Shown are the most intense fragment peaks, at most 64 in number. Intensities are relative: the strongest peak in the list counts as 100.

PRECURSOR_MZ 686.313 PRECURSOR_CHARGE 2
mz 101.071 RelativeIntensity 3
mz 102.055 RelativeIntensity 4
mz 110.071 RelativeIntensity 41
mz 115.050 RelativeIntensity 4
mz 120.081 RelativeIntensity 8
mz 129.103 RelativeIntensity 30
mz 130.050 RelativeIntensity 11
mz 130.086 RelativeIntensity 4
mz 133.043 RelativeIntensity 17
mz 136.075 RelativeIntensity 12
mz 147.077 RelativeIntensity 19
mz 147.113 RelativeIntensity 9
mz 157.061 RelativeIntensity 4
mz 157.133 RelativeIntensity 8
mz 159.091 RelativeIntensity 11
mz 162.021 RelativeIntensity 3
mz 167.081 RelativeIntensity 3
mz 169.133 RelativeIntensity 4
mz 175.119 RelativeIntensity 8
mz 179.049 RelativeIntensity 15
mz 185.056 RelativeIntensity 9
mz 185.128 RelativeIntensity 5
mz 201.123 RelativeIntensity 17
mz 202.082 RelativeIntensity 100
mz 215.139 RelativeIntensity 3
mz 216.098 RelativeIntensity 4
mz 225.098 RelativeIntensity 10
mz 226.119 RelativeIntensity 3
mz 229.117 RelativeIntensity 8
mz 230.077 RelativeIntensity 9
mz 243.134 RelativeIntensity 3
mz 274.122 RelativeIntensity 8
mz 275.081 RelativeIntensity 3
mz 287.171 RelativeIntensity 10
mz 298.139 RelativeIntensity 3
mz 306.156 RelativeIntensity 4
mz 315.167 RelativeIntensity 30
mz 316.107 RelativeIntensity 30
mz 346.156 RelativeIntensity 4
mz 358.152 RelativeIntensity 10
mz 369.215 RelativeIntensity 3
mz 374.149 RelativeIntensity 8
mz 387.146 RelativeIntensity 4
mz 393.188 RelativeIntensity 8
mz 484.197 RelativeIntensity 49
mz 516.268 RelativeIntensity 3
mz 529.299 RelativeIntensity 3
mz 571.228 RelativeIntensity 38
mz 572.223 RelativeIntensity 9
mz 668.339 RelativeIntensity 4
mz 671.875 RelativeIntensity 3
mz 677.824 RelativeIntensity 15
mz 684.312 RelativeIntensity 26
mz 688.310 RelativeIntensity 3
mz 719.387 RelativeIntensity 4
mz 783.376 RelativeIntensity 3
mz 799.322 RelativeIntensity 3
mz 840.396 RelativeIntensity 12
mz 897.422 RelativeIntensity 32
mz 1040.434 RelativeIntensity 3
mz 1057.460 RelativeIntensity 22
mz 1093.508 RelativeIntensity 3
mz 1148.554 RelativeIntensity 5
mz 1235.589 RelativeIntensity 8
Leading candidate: SNIC[+57.0215]GGVISPAHC[+57.0215] 0.99
Molecular formula: C55H90N18O19S2
Theoretical neutral mass: 1370.6071 Da
Cleavages seen: 11 of 12
Protein: Protein Class8-like (P0DQR8)
Residues: 44-56
Taxon: Nematostella vectensis
Measured neutral mass: 1370.611 Da
Peptide ends: one end was not made by the enzyme
Order taken from the database: S1-N2
Peak annotations: 110.071 [imm(H)]; 115.050 [int. GG]; 133.043 [imm(C(cam))]; 179.049 [y1]; 185.056 [b2-NH3]; 201.123 [int. IS]; 202.082 [b2]; 274.122 [int. IC[+57.0215]]; 275.081 [int. C[+57.0215]GG]; 287.171 [a3]; 298.139 [b3-NH3]; 306.156 [int. PAH]; 315.167 [b3]; 316.107 [y2]; 369.215 [int. ISPA]; 374.149 [int. C[+57.0215]GGV]; 387.146 [y3]; 393.188 [int. SPAH]; 484.197 [y4]; 571.228 [y5]; 684.312 [y6]; 688.310 [b7]; 783.376 [y7]; 840.396 [y8]; 897.422 [y9]; 1057.460 [y10]

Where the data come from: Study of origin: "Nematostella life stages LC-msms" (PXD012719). Sample species: Nematostella vectensis. For digestion, trypsin was used. The instrument was Q Exactive, and the fragmentation method was HCD.